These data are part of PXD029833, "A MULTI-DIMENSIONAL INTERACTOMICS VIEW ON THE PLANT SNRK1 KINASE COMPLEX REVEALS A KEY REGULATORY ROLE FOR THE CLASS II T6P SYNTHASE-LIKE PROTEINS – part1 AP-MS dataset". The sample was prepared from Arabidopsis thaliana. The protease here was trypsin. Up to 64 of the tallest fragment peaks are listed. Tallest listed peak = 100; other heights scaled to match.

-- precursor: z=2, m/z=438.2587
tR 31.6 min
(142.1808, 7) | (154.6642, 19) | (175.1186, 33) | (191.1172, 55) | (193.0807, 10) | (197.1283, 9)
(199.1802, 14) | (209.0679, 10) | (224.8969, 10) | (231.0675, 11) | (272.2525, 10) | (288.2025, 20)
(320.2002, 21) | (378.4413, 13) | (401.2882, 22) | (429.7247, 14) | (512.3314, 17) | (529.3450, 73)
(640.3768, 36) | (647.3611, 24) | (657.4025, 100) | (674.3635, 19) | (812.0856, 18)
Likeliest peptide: AFQQIIR
Match confidence: 99%
Could also be: none close
Mods: none | Molecular formula: C40H66N12O10 | Mass error: +0.4 ppm | Share of listed intensity explained: 60% | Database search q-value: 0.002 | Neutral mass: 874.503 Da | Order taken from the database: A1-F2
Fragment matches:
657.4025  y5
529.3450  y4
191.1172  a2
640.3768  y5-NH3
175.1186  y1
401.2882  y3
288.2025  y2